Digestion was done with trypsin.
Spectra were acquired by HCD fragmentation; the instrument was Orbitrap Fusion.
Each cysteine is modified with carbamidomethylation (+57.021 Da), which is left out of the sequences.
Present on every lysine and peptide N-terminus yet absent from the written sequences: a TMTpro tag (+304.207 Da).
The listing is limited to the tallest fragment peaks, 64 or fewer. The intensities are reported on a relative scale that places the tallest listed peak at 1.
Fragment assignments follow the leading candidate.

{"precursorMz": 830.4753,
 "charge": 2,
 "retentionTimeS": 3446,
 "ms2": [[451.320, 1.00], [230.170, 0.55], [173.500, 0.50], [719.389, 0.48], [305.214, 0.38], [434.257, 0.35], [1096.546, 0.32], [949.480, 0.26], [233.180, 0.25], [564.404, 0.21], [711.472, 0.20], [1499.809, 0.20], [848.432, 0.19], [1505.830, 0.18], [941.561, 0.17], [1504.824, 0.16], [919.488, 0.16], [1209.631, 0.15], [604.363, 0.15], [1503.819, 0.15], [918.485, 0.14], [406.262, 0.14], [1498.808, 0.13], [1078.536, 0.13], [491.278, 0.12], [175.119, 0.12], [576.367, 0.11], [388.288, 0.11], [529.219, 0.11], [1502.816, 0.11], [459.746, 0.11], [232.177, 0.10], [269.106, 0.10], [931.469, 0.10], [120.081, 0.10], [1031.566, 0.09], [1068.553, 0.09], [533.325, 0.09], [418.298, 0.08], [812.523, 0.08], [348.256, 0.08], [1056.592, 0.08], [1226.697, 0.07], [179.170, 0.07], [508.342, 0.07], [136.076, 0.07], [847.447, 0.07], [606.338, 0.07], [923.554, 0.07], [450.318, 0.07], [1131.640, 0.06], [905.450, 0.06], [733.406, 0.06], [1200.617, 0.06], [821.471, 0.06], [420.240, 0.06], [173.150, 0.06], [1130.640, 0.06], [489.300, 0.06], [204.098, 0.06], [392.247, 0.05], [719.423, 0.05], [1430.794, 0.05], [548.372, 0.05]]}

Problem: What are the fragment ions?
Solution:
ion	m/z
y1	451.32
y2	564.40
y3	711.47
y4	812.52
y5	941.56
y6	1056.59
y8	1226.70
b1	434.26
b2	491.28
b3	604.36
b4	719.39
b5	848.43
b6	949.48
b7	1096.55
b8	1209.63
y5-H2O	923.55
b6-H2O	931.47
b7-H2O	1078.54
a1	406.26
a3	576.37
a7	1068.55
p-H2O²⁺	821.47
immonium F	120.08
whole tag	305.21

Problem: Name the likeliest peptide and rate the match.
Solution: EGIDETFIK
Confidence: confident